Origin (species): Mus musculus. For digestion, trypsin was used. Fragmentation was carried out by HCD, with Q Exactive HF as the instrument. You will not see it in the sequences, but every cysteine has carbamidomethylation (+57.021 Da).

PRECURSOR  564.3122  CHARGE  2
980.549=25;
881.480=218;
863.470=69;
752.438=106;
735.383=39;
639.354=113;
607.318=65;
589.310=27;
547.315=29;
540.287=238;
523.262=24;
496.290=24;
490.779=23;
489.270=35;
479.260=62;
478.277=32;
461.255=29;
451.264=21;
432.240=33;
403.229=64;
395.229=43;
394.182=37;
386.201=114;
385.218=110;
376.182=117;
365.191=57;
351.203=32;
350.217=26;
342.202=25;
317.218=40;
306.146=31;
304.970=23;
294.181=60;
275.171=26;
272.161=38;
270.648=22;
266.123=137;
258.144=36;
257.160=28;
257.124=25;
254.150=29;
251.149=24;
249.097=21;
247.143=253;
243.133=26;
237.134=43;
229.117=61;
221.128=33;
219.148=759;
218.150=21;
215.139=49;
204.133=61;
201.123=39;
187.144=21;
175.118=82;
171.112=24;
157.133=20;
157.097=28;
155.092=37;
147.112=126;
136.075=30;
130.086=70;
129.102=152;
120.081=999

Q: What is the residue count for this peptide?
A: 9 residues long.

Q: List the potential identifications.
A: FVELVHQQK (prob. 99%)

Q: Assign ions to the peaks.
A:
  120.081 imm. F
  219.148 a2
  247.143 b2
  540.287 y4
  881.480 y7
  129.102 y1-H2O
  266.123 int. HQ
  147.112 y1
  376.182 b3
  386.201 y3-NH3
  639.354 y5
  385.218 y3-H2O
  752.438 y6
  130.086 y1-NH3
  863.470 y7-H2O
  403.229 y3
  479.260 int. ELVH
  229.117 int. VE
  365.191 int. VHQ
  215.139 int. EL-CO
  237.134 int. VH
  201.123 int. VE-CO
  394.182 int. HQQ
  258.144 y2-NH3
  489.270 b4
  432.240 y7-H2O^2+
  478.277 int. LVHQ
  257.160 y2-H2O
  243.133 int. EL
  350.217 int. LVH
  275.171 y2
  342.202 int. VEL
  257.124 int. QQ
  980.549 y8
  523.262 y4-NH3
  490.779 y8^2+
  270.648 y4^2+

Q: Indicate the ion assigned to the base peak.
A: The ion observed at m/z 120.081 is imm. F. It represents the immonium ion of phenylalanine.